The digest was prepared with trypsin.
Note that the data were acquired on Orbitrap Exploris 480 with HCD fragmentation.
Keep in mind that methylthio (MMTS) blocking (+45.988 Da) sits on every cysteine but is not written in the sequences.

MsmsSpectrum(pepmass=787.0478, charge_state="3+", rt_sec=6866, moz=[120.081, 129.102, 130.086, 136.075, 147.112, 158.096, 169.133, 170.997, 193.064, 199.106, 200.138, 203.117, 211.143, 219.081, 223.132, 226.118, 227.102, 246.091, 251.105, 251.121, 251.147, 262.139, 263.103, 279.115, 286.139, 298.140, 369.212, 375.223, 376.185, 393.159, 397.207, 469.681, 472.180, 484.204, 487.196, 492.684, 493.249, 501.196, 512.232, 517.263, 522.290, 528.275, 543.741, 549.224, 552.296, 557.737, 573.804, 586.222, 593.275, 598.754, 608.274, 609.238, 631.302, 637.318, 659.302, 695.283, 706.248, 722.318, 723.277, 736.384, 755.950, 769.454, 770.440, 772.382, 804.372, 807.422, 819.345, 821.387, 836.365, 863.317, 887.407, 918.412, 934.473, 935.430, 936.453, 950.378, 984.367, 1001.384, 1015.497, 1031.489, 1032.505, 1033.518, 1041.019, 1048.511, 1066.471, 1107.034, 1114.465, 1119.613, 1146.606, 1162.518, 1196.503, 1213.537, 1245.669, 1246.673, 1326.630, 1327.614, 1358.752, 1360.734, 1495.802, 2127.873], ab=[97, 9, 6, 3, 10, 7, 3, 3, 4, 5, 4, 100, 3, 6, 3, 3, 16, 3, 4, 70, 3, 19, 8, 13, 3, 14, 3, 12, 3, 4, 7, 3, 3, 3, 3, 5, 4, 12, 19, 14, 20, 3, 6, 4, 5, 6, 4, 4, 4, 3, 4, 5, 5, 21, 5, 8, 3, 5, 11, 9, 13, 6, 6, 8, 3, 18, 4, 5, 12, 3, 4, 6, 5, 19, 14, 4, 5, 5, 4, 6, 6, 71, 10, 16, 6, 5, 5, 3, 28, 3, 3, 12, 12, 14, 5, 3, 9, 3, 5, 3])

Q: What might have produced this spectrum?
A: FMNNDNQHLVLPEAVDFLDK
Match probability: 0.99
Also possible: none close

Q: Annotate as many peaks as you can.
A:
120.081  immonium F
129.102  y1-H2O
130.086  y1-NH3
147.112  y1
199.106  PE-CO internal
211.143  LP internal
227.102  PE internal
246.091  MN internal
251.121  a2
251.147  HL internal
262.139  y2
263.103  DF internal
279.115  b2
286.139  AVD internal
298.140  PEA internal
375.223  y3
376.185  DFL internal
393.159  b3
397.207  PEAV internal
472.180  NDNQ internal
492.684  b8-NH3^2
493.249  NQHL internal
501.196  b8^2
512.232  PEAVD internal
517.263  y9^2
522.290  y4
549.224  b9-NH3^2
557.737  b9^2
573.804  y10^2
598.754  b10-NH3^2
637.318  y5
659.302  PEAVDF internal
736.384  y6
807.422  y7
984.367  b8-NH3
1001.384  b8
1015.497  y9-H2O
1032.505  y18-NH3^2
1033.518  y9
1041.019  y18^2
1114.465  b9
1146.606  y10
1196.503  b10-NH3
1213.537  b10
1245.669  y11
1246.673  y11 M+1
1326.630  b11
1358.752  y12
1495.802  y13

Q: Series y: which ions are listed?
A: y1, y2, y3, y4, y5, y6, y7, y9, y10, y11, y12, y13 and y18.

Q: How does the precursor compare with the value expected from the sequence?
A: We calculate m/z 787.0511, so the error is -4.2 ppm.

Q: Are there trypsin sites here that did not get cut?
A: It has none.

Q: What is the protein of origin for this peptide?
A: non-specific serine/threonine protein kinase (AXG93_1617s1020, A0A176W6M7), residues 367 to 386.